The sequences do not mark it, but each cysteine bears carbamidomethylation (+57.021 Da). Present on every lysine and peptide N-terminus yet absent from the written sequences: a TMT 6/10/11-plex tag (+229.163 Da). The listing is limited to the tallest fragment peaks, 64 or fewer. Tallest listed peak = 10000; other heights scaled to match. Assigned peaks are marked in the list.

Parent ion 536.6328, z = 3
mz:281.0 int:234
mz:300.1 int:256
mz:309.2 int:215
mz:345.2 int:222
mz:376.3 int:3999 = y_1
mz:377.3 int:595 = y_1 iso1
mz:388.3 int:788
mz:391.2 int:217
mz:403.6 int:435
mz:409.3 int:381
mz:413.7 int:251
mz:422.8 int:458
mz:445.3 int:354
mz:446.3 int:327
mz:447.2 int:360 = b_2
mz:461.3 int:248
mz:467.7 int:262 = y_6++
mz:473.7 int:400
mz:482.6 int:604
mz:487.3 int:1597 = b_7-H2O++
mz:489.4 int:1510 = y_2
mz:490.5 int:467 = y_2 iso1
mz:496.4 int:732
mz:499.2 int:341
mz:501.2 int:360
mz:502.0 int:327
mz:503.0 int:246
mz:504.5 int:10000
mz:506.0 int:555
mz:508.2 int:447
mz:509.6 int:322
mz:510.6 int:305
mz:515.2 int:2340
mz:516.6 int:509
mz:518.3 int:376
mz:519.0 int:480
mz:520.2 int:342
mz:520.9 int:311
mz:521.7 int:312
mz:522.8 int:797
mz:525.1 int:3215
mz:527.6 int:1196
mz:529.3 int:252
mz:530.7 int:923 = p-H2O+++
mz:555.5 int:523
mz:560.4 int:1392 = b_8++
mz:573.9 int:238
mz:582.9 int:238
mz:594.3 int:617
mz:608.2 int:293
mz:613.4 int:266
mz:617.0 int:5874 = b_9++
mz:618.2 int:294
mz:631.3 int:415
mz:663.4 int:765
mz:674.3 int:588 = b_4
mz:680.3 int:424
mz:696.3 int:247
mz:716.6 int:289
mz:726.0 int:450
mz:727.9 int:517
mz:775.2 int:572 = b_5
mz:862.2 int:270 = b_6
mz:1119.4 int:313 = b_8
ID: GCQVTSEQIK - 98%
Chemical formula: C62[13C]8H120N16[15N]2O22S | Error: +0.7 ppm | Bonds covered: 6 of 9 | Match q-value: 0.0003 | Taxon: Homo sapiens | Residues whose order the peaks leave open: G1-C2, Q3-V4, E7-Q8

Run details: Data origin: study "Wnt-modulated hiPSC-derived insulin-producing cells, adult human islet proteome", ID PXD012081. This sample is of Homo sapiens origin. Recorded for this sample: run type: fraction series; material: hiPSC-derived pancreatic endocrine cells and adult pancreatic islets (mixed in TMT pool); extract: basic pH reversed-phase peptide fraction. Cleavage enzyme: trypsin. Instrument = Orbitrap Fusion; fragmentation = CID. The fragment scans are low resolution (about ±0.5 m/z).